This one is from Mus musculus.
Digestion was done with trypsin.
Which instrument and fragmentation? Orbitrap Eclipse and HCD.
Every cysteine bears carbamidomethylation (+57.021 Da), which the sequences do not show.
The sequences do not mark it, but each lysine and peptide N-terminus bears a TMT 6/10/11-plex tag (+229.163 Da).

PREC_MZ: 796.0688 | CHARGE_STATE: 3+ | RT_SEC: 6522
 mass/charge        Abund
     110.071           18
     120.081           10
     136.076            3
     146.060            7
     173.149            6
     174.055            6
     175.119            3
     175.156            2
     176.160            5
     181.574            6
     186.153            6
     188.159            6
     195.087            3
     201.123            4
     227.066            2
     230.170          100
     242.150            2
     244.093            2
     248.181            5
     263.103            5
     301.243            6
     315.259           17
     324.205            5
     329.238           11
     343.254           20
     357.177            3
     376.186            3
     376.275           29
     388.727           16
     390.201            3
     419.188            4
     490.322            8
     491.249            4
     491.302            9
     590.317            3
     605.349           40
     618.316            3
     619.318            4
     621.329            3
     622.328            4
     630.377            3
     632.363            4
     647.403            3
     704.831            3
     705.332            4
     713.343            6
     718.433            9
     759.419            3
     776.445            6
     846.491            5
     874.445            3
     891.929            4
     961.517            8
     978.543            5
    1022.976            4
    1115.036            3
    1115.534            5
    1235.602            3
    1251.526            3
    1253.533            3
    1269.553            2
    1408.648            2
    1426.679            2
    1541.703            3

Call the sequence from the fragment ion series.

The precursor has m/z 796.0688 and charge 3+, which gives a neutral mass of 2385.185 Da.

Start at 19.018 (water plus a proton) and follow the y series from the C-terminus:
y1 376.275: +357.257 = K(+229.16)
y2 491.302: +115.027 = D
y3 647.403: +156.101 = R
y4 776.445: +129.042 = E
y? 1235.602: +459.157 = a gap, not read here
Delta (MH+ - last y): 1150.59 = a gap, not read here

b ions read from the N-terminal end; the starting point is a proton (1.007):
b1 343.254: +342.247 = L/I with the terminal +229.16
b2 490.322: +147.068 = F
b3 605.349: +115.027 = D
b4 718.433: +113.084 = L/I
b5 846.491: +128.058 = Q
b6 961.517: +115.026 = D

Across the two ladders, b 961.517 to the complement of y 1235.602: 190.08 = W(+3.99)

So far the sequence reads LFDLQDW[+3.9949]<gap 459.157>ERDK, with masses in place of the unread parts. L is written for L/I.

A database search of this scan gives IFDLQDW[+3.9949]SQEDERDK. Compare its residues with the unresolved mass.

SQED accounts for the 459.157 gap (calc. 459.160).
Total: 2385.185 Da calculated, 2385.185 Da from the precursor.

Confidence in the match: 0.90
Labelled peaks: y1 +K 376.275 | y2 +D 491.302 | y3 +R 647.403 | y3++ 324.205 | y4 +E 776.445 | y4++ 388.727 | y8 1235.602 | y9++ +W[+3.9949] 713.343 | b1 +I 343.254 | b2 +F 490.322 | b3 +D 605.349 | b4 +L 718.433 | b5 +Q 846.491 | b6 +D 961.517 | y3-NH3 630.377 | y4-NH3 759.419 | y5-NH3 874.445 | y9-NH3 1408.648 | y9-NH3++ 704.831 | a1 315.259 | internal-LQ 242.150 | internal-QD 244.093 | internal-FD 263.103 | internal-DLQ 357.177 | internal-FDL 376.186 | immonium F 120.081 | whole tag 230.170 | y9-NH3++ M+1 705.332